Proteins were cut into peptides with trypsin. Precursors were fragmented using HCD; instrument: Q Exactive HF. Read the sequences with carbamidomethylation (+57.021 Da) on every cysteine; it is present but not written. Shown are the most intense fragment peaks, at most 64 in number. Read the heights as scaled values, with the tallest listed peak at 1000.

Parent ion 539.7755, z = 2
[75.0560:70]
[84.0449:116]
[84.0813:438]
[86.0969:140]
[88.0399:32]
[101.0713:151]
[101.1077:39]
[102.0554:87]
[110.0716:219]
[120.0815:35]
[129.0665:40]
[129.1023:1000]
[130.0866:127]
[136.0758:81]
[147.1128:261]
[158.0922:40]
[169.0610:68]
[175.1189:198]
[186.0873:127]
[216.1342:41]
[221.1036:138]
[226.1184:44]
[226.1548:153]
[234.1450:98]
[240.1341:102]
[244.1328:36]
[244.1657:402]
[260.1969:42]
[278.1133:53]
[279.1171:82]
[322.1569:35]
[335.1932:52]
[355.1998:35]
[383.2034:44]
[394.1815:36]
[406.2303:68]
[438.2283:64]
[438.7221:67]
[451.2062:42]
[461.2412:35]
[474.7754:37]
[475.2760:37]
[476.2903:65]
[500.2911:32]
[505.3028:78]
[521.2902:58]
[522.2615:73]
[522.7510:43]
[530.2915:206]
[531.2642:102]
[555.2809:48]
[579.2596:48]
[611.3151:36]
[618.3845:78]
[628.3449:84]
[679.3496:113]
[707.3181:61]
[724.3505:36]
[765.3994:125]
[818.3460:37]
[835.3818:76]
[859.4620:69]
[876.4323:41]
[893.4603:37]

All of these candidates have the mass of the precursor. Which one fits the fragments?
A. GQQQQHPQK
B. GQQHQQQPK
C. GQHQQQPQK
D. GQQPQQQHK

B, which is GQQHQQQPK.

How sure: secure
Peaks accounted for:
- 147.1128: y1 +K
- 244.1657: y2 +P
- 628.3449: y5 +QQQ
- 765.3994: y6 +H
- 383.2034: y6²⁺
- 893.4603: y7 +Q
- 186.0873: b2 +GQ
- 451.2062: b4 +QH
- 579.2596: b5 +Q
- 707.3181: b6 +Q
- 835.3818: b7 +Q
- 129.1023: y1-H2O
- 130.0866: y1-NH3
- 226.1548: y2-H2O
- 355.1998: y3-NH3
- 611.3151: y5-NH3
- 876.4323: y7-NH3
- 438.7221: y7-NH3²⁺
- 169.0610: b2-NH3
- 818.3460: b7-NH3
- 158.0922: a2
- 531.2642: parent-NH3²⁺
- 394.1815: QQH internal
- 84.0449: Imm-Q-NH3
- 84.0813: Imm-K-NH3
- 101.0713: Imm-Q
- 101.1077: Imm-K
- 110.0716: Imm-H